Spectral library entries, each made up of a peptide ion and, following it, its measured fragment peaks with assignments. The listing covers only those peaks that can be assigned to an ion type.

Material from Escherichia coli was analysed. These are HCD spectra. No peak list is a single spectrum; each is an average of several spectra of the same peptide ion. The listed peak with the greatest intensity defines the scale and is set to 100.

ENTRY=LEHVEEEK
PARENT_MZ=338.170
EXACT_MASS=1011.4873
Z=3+
|m/z|Abundance|annotation|
|:-:|:-:|:-:|
|102.055|27|immonium E|
|110.071|76|immonium H|
|129.102|100|y1-H2O+|
|130.086|49|y1-NH3+|
|147.113|52|y1+|
|240.134|10|b4++|
|258.144|25|y2-H2O+|
|276.155|18|y2+|
|362.181|6|b3-H2O+|
|380.193|19|b3+|
|385.687|18|y6++|
|387.187|14|y3-H2O+|
|405.197|8|y3+|
|441.202|14|y7-H2O++|
|479.259|5|b4+|
|516.230|12|y4-H2O+|
|534.240|16|y4+|
|633.308|25|y5+|
END
Estimated confidence: almost certain

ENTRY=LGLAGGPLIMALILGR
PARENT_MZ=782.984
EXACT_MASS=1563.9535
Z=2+
|m/z|Abundance|annotation|
|:-:|:-:|:-:|
|143.118|16|a2+|
|155.081|7|int. GP|
|158.093|6|y1-NH3+|
|171.113|39|b2+|
|175.119|43|y1+|
|183.149|16|int. PL-CO|
|186.087|8|int. AGG|
|211.144|18|int. PL|
|212.103|8|int. GGP|
|232.141|21|y2+|
|245.129|8|int. IM|
|268.166|10|int. GPL|
|284.197|64|b3+|
|324.228|7|int. PLI|
|325.188|11|int. GGPL|
|327.239|14|a4+|
|328.197|15|y3-NH3+|
|345.224|25|y3+|
|355.234|10|b4+|
|441.282|23|y4-NH3+|
|458.308|18|y4+|
|469.276|7|b6+|
|548.849|9|y10++|
|571.392|15|y5+|
|642.433|29|y6+|
|679.412|7|b8+|
|773.471|84|y7+|
|886.555|35|y8+|
|999.638|8|y9+|
|1096.693|79|y10+|
|1153.715|46|y11+|
|1210.734|100|y12+|
|1281.773|39|y13+|
END
Estimated confidence: almost certain

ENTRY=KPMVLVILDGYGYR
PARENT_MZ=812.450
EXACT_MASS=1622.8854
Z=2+
|m/z|Abundance|annotation|
|:-:|:-:|:-:|
|136.076|30|immonium Y|
|175.119|33|y1+|
|201.106|14|int. PM-CO|
|209.128|11|b2-NH3+|
|226.155|20|b2+|
|229.100|40|int. PM|
|328.168|50|int. PMV|
|339.185|34|b3-H2O+|
|357.194|12|b3+|
|456.265|23|b4+|
|569.350|16|b5+|
|615.289|100|y5+|
|668.419|16|b6+|
|730.315|20|y6+|
|803.446|29|parent-H2O++|
|843.401|40|y7+|
|956.485|68|y8+|
|1055.551|60|y9+|
|1168.640|67|y10+|
|1267.700|39|y11+|
|1398.738|27|y12+|
|1495.797|35|y13+|
END
Estimated confidence: almost certain

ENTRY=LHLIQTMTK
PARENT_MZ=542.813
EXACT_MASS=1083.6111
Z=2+
|m/z|Abundance|annotation|
|:-:|:-:|:-:|
|101.071|11|immonium Q|
|101.107|3|immonium K|
|104.053|7|immonium M|
|110.072|37|immonium H|
|129.102|44|y1-H2O+|
|130.086|26|y1-NH3+|
|147.113|48|y1+|
|199.180|3|int. LI-CO|
|212.103|2|int. QT-H2O|
|223.155|30|a2+|
|227.175|1|int. LI|
|230.113|2|int. QT|
|230.150|4|y2-H2O+|
|242.150|2|int. IQ|
|248.161|16|y2+|
|251.150|100|b2+|
|325.186|1|int. IQT-H2O|
|334.143|1|int. TMT|
|343.197|2|int. IQT|
|346.223|3|b3-H2O+|
|355.234|3|int. LIQ|
|364.234|27|b3+|
|379.201|7|y3+|
|456.283|4|int. LIQT|
|477.262|3|y8-H2O++|
|480.249|11|y4+|
|486.271|48|y8++|
|590.295|3|y5-H2O+|
|591.283|5|y5-NH3+|
|605.378|2|b5+|
|608.306|10|y5+|
|706.426|4|b6+|
|721.391|30|y6+|
|816.462|4|y7-H2O+|
|834.475|58|y7+|
END
Estimated confidence: almost certain

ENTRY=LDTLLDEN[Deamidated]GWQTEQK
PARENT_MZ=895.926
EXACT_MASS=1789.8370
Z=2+
|m/z|Abundance|annotation|
|:-:|:-:|:-:|
|101.071|19|immonium Q|
|102.055|8|immonium E|
|129.102|30|y1-H2O+|
|130.086|18|y1-NH3+|
|147.113|34|y1+|
|159.092|24|immonium W|
|187.144|44|int. TL-CO|
|197.129|10|int. TL-H2O|
|199.072|9|int. DT-H2O|
|199.181|17|int. LL-CO|
|201.124|28|a2+|
|212.103|13|int. QT-H2O|
|213.087|10|int. TE-H2O|
|215.139|28|int. TL|
|217.082|20|int. DT|
|227.176|13|int. LL|
|229.118|94|b2+|
|230.115|15|int. QT|
|231.098|5|int. TE|
|240.099|8|int. EQ-H2O|
|257.161|15|y2-H2O+|
|258.109|9|int. EQ|
|258.145|24|y2-NH3+|
|275.172|19|y2+|
|302.172|5|a3+|
|312.156|89|b3-H2O+|
|315.146|8|int. WQ|
|330.166|100|b3+|
|342.204|10|int. LLD|
|358.163|5|int. LDE|
|386.204|17|y3-H2O+|
|404.215|11|y3+|
|425.240|19|b4-H2O+|
|505.263|40|y4+|
|615.313|9|y5-H2O+|
|616.298|13|y5-NH3+|
|633.321|17|y5+|
|819.401|9|y6+|
|876.423|25|y7+|
|991.448|23|y8+|
|1102.488|7|y9-H2O+|
|1120.495|12|y9+|
|1235.517|23|y10+|
|1236.538|10|y10+ 13C|
|1348.609|14|y11+|
END
Estimated confidence: almost certain

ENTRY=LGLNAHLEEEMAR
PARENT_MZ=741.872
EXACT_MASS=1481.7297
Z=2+
|m/z|Abundance|annotation|
|:-:|:-:|:-:|
|110.072|62|immonium H|
|143.118|8|a2+|
|158.093|9|y1-NH3+|
|171.113|18|b2+|
|175.119|38|y1+|
|200.139|8|int. LN-CO|
|209.104|9|int. AH|
|228.135|17|int. LN|
|251.151|11|int. HL|
|284.197|11|b3+|
|285.156|15|int. GLN|
|299.172|8|int. LNA|
|356.193|17|int. GLNA|
|377.197|19|y3+|
|398.241|12|b4+|
|469.279|12|b5+|
|506.240|17|y4+|
|507.738|45|y8++|
|543.256|15|y9++|
|578.343|20|a6+|
|591.766|7|y10-NH3++|
|600.277|32|y10++|
|606.337|29|b6+|
|635.281|26|y5+|
|656.821|21|y11++|
|676.819|9|y12-NH3++|
|685.331|38|y12++|
|719.421|13|b7+|
|732.867|18|parent-H2O++|
|733.362|42|parent-NH3++|
|764.324|68|y6+|
|877.410|100|y7+|
|1014.468|92|y8+|
|1085.505|39|y9+|
|1199.549|23|y10+|
END
Estimated confidence: almost certain